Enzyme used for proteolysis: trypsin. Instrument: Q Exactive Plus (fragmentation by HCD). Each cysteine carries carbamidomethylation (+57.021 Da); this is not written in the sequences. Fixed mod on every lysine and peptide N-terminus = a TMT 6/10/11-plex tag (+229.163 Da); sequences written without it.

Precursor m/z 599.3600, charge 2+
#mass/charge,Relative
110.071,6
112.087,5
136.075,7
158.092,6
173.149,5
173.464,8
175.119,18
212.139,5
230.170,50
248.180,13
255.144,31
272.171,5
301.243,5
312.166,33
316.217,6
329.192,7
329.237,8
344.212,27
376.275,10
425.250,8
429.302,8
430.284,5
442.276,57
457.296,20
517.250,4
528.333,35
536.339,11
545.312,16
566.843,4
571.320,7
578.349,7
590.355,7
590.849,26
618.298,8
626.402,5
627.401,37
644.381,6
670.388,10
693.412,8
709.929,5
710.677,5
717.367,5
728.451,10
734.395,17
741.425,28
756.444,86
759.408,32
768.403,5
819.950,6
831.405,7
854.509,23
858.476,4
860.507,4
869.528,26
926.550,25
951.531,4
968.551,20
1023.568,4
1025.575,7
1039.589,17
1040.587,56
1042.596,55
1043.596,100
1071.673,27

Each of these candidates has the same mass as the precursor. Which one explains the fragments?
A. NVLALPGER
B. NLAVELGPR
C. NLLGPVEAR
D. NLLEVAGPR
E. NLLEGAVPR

Choice B (NLAVELGPR). Matched fragment ions of the b and y series: 5 for A, 15 for B, 7 for C, 9 for D and 9 for E.

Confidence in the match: confident, 99%
Fragment matches:
ion	m/z
immonium R-NH3	112.087
y1-NH3	158.092
y1	175.119
intact tag	230.170
y2-NH3	255.144
y2	272.171
y3-NH3	312.166
a1	316.217
y3	329.192
b1	344.212
y4-NH3	425.250
a2	429.302
y4	442.276
b2	457.296
b3	528.333
y5	571.320
prec-H2O^2+	590.355
prec-NH3^2+	590.849
b4	627.401
y6	670.388
a5	728.451
y7	741.425
b5	756.444
y8	854.509
b6	869.528
b7	926.550